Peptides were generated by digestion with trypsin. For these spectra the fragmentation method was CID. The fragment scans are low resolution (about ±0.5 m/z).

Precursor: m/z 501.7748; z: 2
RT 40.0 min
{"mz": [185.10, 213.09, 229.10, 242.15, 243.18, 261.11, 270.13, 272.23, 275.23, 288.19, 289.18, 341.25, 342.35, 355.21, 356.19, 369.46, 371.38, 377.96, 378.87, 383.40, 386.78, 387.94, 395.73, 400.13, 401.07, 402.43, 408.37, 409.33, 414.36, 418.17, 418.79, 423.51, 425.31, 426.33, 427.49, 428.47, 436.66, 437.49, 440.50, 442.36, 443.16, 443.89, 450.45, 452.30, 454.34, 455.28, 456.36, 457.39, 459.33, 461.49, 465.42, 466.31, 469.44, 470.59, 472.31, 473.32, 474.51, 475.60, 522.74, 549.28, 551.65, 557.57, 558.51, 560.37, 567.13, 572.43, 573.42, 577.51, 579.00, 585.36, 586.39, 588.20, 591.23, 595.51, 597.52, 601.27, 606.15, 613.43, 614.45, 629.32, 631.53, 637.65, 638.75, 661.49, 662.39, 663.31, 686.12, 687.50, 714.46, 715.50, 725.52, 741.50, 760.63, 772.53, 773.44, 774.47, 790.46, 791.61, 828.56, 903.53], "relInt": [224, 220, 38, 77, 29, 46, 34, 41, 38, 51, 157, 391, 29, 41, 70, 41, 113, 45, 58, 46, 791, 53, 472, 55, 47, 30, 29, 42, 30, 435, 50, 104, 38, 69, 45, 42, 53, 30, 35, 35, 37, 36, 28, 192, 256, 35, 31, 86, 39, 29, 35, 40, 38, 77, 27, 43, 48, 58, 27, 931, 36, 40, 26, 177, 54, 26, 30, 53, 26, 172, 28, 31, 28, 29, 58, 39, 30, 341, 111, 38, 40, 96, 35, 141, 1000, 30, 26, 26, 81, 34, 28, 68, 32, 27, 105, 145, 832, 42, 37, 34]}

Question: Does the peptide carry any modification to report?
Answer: Modifications to report: none.

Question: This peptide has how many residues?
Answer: Residues: 8.

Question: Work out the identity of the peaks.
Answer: 289.18 is y2 +NR, 418.17 is y3 +E, 549.28 is y4 +M, 662.39 is y5 +L, 790.46 is y6 +Q, 395.73 is y6++, 903.53 is y7 +L, 452.30 is y7++, 213.09 is b2 +VL, 341.25 is b3 +Q, 454.34 is b4 +L, 585.36 is b5 +M, 714.46 is b6 +E, 773.44 is y6-NH3, 185.10 is a2, 455.28 is b4 isotope, 586.39 is b5 isotope, 663.31 is y5 isotope, 715.50 is b6 isotope, 791.61 is y6 isotope

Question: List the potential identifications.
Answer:
  VLQLMENR (near certain)

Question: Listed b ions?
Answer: b2, b3, b4, b5 and b6.

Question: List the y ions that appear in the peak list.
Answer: y2, y3, y4, y5, y6 and y7.

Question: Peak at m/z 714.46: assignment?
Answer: Ion: b6. m/z: 714.46. Corresponds to the first 6 residues (VLQLME), charge 1+.